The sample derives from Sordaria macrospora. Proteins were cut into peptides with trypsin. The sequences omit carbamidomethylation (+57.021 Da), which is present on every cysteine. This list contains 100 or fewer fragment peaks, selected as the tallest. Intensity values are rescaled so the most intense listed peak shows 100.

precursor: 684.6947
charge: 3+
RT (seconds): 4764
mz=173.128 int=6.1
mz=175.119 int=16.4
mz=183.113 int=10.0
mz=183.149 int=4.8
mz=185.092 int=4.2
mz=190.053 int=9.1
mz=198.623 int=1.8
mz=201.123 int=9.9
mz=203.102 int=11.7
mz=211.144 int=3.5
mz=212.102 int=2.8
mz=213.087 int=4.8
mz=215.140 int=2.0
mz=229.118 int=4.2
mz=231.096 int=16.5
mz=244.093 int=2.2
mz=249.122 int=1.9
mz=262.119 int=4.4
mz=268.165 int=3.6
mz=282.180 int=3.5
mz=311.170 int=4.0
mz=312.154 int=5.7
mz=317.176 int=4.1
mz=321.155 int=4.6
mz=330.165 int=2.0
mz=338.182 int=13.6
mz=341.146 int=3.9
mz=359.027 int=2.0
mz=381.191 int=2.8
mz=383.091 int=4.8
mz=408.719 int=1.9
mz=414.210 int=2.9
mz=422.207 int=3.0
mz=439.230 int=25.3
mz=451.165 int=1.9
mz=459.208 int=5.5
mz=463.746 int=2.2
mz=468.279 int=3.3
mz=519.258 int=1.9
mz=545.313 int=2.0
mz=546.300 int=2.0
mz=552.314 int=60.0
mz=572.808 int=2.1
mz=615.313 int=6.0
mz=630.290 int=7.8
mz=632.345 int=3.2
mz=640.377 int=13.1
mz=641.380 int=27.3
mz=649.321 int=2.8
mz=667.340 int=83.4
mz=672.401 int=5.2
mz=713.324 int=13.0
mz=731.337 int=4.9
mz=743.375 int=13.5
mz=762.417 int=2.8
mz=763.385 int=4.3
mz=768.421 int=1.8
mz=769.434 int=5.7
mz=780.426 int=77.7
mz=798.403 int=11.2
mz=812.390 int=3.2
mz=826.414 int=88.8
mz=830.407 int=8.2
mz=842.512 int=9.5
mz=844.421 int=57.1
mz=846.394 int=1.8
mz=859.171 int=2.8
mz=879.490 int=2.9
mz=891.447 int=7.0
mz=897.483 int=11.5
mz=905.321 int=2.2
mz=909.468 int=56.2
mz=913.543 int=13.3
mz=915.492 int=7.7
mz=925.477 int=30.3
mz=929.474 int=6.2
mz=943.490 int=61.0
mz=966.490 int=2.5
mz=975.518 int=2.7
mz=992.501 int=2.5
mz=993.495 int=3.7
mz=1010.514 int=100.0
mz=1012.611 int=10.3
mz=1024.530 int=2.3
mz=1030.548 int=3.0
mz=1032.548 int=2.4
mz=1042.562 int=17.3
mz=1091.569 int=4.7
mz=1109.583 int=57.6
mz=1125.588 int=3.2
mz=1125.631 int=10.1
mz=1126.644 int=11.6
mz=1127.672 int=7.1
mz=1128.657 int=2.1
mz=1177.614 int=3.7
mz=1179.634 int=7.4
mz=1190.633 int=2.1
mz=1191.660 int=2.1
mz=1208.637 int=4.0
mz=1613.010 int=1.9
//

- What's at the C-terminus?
  Arginine, symbol R.

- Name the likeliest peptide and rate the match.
  LPGLSM[+15.9949]QTVVTELDLTYR, 0.99

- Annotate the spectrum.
  173.128,int. LS-CO
175.119,y1
183.113,int. LS-H2O
183.149,a2
201.123,int. LS
203.102,int. TE-CO
211.144,b2
213.087,int. TE-H2O
215.140,int. LT
229.118,int. LD
231.096,int. TE
268.165,b3
312.154,int. VTE-H2O
321.155,y2-NH3
330.165,int. VTE
338.182,y2
422.207,y3-NH3
439.230,y3
459.208,int. TELD
468.279,b5
552.314,y4
615.313,b6
630.290,int. PGLSM[+15.9949]Q
667.340,y5
743.375,b7
762.417,y6-H2O
780.426,y6
826.414,b8-H2O
844.421,b8
879.490,b9-CH4SO
909.468,y7
915.492,a9
925.477,b9-H2O
943.490,b9
992.501,y8-H2O
993.495,y8-NH3
1010.514,y8
1042.562,b10
1091.569,y9-H2O
1109.583,y9
1125.588,b11-H2O
1190.633,y10-H2O